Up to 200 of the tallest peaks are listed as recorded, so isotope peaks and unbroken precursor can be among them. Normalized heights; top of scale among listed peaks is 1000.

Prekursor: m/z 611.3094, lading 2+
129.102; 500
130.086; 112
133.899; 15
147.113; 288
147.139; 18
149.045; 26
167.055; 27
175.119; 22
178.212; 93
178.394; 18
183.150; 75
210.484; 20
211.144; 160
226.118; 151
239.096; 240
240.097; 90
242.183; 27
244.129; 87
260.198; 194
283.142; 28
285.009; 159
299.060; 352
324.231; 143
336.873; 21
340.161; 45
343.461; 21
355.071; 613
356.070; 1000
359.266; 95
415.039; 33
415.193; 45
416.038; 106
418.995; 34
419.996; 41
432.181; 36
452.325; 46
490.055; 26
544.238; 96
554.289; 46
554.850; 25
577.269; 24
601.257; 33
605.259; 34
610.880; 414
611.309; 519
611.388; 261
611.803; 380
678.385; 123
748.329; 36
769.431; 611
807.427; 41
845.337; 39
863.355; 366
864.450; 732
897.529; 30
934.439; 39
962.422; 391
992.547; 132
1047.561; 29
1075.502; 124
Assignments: 129.102 -> y1-H2O, 130.086 -> y1-NH3, 147.113 -> y1, 260.198 -> y2, 340.161 -> b4-H2O, 359.266 -> y3, 415.193 -> b5, 432.181 -> b9^2, 544.238 -> b6, 554.289 -> y10^2, 601.257 -> b7, 611.309 -> precursor^2, 678.385 -> y6, 748.329 -> b8, 807.427 -> y7, 845.337 -> b9-H2O, 863.355 -> b9, 864.450 -> y8, 962.422 -> b10, 992.547 -> y9, 1075.502 -> b11
Sequence: GGDKGEGFDVLK 0.99
Modifications: none
Calculated monoisotopic mass: 1220.6037 Da
Precursor error: +0.4 ppm
Share of listed intensity explained: 42%
Cleavages seen: 10 of 11
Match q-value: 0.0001
Residues whose order the peaks leave open: none

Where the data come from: The study's record names Spodoptera frugiperda and Trichoplusia ni. Experimental condition: strain: High Five; material: cells; extract: tryptic peptides, high pH reversed-phase prefractionated; method: MaxQuant Andromeda peak list, HCD FTMS. Proteins were proteolysed with trypsin. Fragment m/z values are singly charged equivalents where a charge could be assigned, and as recorded otherwise.